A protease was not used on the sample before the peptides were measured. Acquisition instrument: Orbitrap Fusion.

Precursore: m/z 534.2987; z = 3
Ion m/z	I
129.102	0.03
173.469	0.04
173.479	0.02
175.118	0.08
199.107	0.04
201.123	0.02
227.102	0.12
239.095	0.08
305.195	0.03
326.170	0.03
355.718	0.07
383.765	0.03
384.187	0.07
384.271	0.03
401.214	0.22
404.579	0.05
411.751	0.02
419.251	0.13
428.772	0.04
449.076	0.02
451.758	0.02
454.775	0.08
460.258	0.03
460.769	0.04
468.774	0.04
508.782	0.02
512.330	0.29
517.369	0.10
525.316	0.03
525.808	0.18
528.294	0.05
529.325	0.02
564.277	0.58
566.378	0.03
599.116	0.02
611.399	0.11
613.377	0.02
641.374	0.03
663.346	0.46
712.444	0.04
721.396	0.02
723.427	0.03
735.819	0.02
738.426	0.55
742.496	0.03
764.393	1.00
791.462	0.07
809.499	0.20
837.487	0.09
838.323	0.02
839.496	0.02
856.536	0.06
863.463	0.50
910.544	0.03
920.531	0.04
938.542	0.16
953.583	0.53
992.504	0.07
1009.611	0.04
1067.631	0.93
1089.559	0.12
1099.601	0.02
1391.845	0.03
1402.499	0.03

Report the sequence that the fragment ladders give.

The neutral mass is 1599.874 Da for the 3+ precursor at m/z 534.2987.

The y series is read from the C-terminus and starts from water plus a proton (19.018):
y1 175.118: +156.100 = R
y3 401.214: +226.096 = a gap consistent with E + P
y4 564.277: +163.063 = Y
y5 663.346: +99.069 = V
y6 764.393: +101.047 = T
y7 863.463: +99.070 = V
y8 992.504: +129.041 = E
y9 1089.559: +97.055 = P
Gap between the last y ion and the whole peptide (MH+): 511.32 = unidentified residues

b-ion ladder, read starting at the N-terminus, from a single proton (1.007):
b? 384.271: +383.264 = unidentified residues
b? 512.330: +128.059 = Q
b? 738.426: +226.096 = a gap consistent with E + P
b? 837.487: +99.061 = V
b? 938.542: +101.055 = T

Result: [383.264 Da]QPEVTVY[226.096 Da]R, incomplete where a mass is shown.

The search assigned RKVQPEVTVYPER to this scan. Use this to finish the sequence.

RKV weighs 383.264, for the gap of 383.264.
PE weighs 226.095, for the gap of 226.096.
Peptide mass: 1599.873 Da (calculated).

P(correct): 99%
Fragment ions: y6 = 764.393 | y4 = 564.277 | b6 = 738.426 | y7 = 863.463 | y5 = 663.346 | b4 = 512.330 | y3 = 401.214 | a7 = 809.499 | b8 = 938.542 | b7^2 = 419.251 | int. PE = 227.102 | y9 = 1089.559 | b7 = 837.487 | y1 = 175.118 | y8 = 992.504 | y3-NH3 = 384.187 | parent-H2O^3 = 528.294 | int. PE-CO = 199.107 | b8-H2O^2 = 460.769 | b8-H2O = 920.531 | b3 = 384.271 | a8 = 910.544 | b5^2 = 305.195 | int. PEV = 326.170 | int. VT = 201.123 | b6-NH3 = 721.396